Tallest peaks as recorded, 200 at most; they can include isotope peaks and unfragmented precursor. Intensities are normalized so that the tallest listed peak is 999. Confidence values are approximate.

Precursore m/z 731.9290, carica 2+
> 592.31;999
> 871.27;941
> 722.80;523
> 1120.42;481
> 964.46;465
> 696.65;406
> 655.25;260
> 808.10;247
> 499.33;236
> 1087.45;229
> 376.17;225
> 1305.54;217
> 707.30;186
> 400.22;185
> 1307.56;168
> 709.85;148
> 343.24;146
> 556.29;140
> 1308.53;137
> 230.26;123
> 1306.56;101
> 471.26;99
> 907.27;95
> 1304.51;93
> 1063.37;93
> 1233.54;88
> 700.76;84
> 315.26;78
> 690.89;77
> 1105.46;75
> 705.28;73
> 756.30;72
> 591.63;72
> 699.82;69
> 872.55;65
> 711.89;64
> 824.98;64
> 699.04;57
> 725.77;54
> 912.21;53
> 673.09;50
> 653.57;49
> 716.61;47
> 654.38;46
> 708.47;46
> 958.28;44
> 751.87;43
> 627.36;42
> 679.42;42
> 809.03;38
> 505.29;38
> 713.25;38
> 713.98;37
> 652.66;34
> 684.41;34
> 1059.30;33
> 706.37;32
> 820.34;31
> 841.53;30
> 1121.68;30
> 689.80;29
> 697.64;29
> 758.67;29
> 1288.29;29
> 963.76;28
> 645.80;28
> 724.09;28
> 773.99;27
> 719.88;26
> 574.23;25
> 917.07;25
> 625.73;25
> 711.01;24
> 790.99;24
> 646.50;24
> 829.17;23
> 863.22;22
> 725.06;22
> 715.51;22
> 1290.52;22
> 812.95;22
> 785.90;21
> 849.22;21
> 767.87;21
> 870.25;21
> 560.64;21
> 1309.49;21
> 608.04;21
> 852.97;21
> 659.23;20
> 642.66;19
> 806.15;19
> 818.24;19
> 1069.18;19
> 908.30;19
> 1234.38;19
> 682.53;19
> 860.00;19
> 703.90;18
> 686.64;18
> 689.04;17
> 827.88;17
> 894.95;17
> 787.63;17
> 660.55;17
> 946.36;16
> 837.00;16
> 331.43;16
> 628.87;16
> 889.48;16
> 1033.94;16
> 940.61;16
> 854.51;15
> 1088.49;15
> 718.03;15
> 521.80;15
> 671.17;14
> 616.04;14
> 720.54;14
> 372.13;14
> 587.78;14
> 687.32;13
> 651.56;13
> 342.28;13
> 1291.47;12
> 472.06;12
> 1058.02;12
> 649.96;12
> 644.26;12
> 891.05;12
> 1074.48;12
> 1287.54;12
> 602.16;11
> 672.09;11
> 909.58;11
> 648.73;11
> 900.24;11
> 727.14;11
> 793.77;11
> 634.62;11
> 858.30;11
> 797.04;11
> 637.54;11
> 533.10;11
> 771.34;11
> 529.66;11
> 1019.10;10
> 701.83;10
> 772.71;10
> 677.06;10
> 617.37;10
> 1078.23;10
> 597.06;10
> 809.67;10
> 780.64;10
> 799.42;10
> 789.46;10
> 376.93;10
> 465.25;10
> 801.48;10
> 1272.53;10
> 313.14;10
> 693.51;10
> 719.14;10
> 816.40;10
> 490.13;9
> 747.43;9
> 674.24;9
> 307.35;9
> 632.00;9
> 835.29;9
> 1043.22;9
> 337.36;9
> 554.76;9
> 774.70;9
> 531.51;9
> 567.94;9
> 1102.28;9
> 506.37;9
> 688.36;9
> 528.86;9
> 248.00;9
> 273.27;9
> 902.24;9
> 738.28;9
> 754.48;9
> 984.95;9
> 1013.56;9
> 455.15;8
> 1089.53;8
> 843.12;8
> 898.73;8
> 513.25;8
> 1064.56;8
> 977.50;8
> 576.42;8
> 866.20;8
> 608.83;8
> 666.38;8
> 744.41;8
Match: (tmt)-LGVGVTDSEK(tmt)
Probability correct: 99%
PTMs: a TMT 6/10/11-plex tag on the N-terminus and a TMT 6/10/11-plex tag on K10
Elemental formula: C58[13C]8H113N13[15N]2O21
Matched intensity: 55%
Cleavages seen: 9 of 9
Organism: Mus musculus
Neutral mass: 1461.843 Da
Residues the ladder does not order: none
Assignments: [(315.26, "a1"), (343.24, "b1"), (376.17, "y1"), (400.22, "b2"), (471.26, "a3"), (499.33, "b3"), (505.29, "y2"), (506.37, "y2 iso1"), (556.29, "b4"), (574.23, "y3-H2O"), (592.31, "y3"), (655.25, "b5"), (707.30, "y4"), (708.47, "y4 iso1"), (722.80, "precursor-H2O++"), (756.30, "b6"), (808.10, "y5"), (809.03, "y5 iso1"), (871.27, "b7"), (907.27, "y6"), (908.30, "y6 iso1"), (964.46, "y7"), (1063.37, "y8"), (1064.56, "y8 iso1"), (1087.45, "b9"), (1088.49, "b9 iso1"), (1120.42, "y9")]

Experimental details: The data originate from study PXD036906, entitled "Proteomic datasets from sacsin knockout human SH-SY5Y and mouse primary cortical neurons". Sample from Mus musculus. Digestion enzyme: trypsin. These are CID spectra. Expect fragment mass errors of up to 0.5 m/z.